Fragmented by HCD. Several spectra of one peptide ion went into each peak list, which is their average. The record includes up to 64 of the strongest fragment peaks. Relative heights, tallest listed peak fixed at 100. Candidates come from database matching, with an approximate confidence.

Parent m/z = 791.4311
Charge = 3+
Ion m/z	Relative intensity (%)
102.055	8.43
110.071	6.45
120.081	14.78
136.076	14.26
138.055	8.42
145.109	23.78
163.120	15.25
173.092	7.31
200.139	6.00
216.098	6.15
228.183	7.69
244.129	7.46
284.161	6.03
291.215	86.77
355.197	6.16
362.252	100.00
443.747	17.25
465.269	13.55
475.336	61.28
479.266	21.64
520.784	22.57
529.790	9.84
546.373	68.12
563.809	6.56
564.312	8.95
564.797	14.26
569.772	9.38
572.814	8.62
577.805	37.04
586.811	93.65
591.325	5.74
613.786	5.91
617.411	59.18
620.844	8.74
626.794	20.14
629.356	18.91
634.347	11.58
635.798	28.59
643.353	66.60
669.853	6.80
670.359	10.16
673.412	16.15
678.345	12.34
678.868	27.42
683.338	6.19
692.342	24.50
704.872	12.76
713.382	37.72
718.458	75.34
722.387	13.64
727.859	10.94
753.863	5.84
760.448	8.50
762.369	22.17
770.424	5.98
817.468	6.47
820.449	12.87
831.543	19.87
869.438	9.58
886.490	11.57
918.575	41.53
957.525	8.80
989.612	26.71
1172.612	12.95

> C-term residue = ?
It is lysine (K).

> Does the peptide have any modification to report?
Yes. To report: an iTRAQ 4-plex tag on the N-terminus, phosphorylation on S8 and an iTRAQ 4-plex tag on K21.

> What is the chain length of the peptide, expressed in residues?
21 residues in total.

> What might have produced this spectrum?
[+144.1021]-RSATISGS[+79.9663]ATNLASLTAALAK[+144.1021]
Match confidence: firm

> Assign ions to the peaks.
mz,ion
145.109,whole tag
173.092,internal AT
216.098,internal TN
244.129,internal TAA
291.215,y(1)
362.252,y(2)
443.747,b(8)-H3PO4²⁺
475.336,y(3)
479.266,b(9)-H3PO4²⁺
529.790,b(10)-H3PO4²⁺
546.373,y(4)
569.772,b(10)-H2O²⁺
586.811,b(11)-H3PO4²⁺
617.411,y(5)
626.794,b(11)-H2O²⁺
635.798,b(11)²⁺
643.353,b(12)-H3PO4²⁺
673.412,b(5)
678.868,b(13)-H3PO4²⁺
683.338,b(12)-H2O²⁺
692.342,b(12)²⁺
718.458,y(6)
722.387,b(14)-H3PO4²⁺
727.859,b(13)²⁺
760.448,b(6)
762.369,b(14)-H2O²⁺
817.468,b(7)
831.543,y(7)
869.438,b(16)-H2O²⁺
886.490,b(8)-H3PO4
918.575,y(8)
989.612,y(9)
1172.612,b(11)-H3PO4

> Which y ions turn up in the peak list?
y1, y2, y3, y4, y5, y6, y7, y8 and y9.

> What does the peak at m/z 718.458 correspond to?
The ion at m/z 718.458 is y(6), corresponding to the last 6 residues (TAALAK), charge 1+.

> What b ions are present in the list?
b5, b6, b7, b11, b12 and b13.